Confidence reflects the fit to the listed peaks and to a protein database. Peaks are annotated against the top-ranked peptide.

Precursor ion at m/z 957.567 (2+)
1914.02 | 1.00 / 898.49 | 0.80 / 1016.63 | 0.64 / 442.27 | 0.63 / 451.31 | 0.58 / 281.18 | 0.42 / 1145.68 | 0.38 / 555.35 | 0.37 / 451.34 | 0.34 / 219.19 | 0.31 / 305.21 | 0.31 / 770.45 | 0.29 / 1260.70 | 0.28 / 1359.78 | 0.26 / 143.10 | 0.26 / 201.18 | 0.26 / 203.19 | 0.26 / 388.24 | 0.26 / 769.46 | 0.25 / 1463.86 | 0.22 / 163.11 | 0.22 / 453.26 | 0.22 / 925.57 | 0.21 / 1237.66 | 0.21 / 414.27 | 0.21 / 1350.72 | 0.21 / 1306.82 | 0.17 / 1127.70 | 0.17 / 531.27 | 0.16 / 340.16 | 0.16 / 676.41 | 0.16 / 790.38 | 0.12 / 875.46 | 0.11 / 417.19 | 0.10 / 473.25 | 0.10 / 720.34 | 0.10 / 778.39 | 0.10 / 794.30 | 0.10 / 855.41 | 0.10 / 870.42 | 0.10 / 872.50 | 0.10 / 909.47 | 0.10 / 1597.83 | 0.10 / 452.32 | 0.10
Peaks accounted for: 898.49 b5, 1016.63 y6, 442.27 b1, 451.31 y1, 1145.68 y7, 555.35 b2, 305.21 intact tag, 1260.70 y8, 1359.78 y9, 769.46 b4, 414.27 a1, 1350.72 b9, 340.16 PQN internal
Peptide call: [+304.2054]-HLVDEPQNLIK[+304.2054]
Match confidence: secure, 99%
Modifications: an iTRAQ 8-plex tag on the N-terminus and an iTRAQ 8-plex tag on K11
Formula: C72[13C]14H144N22[15N]2O24
Bonds covered: 7 of 10
Protein's organism: Bos taurus

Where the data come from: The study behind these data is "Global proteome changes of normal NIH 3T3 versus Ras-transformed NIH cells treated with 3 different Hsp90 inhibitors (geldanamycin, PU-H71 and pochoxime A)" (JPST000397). Sampled organism(s): Mus musculus. Sample details: material: cultured fibroblast cells; time: 24 h treatment; medium: DMEM with 10% fetal bovine serum; mixed in run: normal NIH-3T3 and Ras-transformed NIH-3T3 cells treated with vehicle (DMSO), geldanamycin, PU-H71 or pochoxime A. Enzyme used for proteolysis: trypsin. Recorded on TripleTOF 5600.